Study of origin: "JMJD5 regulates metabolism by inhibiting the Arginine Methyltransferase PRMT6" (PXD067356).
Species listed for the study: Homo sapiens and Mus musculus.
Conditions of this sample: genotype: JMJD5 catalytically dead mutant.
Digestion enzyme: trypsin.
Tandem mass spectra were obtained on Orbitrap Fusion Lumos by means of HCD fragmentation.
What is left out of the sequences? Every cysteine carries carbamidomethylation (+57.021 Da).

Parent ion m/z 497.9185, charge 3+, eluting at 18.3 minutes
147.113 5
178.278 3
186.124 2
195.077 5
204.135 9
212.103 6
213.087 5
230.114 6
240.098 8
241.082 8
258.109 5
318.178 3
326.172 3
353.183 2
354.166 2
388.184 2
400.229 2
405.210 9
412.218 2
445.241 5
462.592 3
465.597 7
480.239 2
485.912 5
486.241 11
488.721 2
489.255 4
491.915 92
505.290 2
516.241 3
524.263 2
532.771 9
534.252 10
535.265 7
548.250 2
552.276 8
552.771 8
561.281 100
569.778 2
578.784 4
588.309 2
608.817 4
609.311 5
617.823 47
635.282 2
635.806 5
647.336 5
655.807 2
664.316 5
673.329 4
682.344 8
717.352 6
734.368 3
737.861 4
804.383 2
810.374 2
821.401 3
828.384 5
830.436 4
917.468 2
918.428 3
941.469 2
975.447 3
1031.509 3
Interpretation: QEIGSRSSLESNGK 99%
Mass error: +0.8 ppm; Explained intensity: 79%; Organism: Homo sapiens; Measured neutral mass: 1490.734 Da; Order not shown by the fragments: none
Ions assigned: 147.113 y1; 204.135 y2; 318.178 y3; 405.210 y4; 534.252 y5; 647.336 y6; 734.368 y7; 821.401 y8; 489.255 y9^2; 532.771 y10^2; 561.281 y11^2; 617.823 y12^2; 412.218 y12^3; 682.344 y13^2; 258.109 b2; 186.124 y2-18; 388.184 y4-17; 516.241 y5-18; 524.263 y10-17^2; 552.276 y11-18^2; 552.771 y11-17^2; 608.817 y12-18^2; 609.311 y12-17^2; 240.098 b2-18; 241.082 b2-17; 353.183 b3-18; 354.166 b3-17; 828.384 b8-17; 941.469 b9-17; 535.265 b10-18^2; 578.784 b11-18^2; 635.806 b12-18^2; 664.316 b13-18^2; 230.114 a2; 491.915 prec-18^3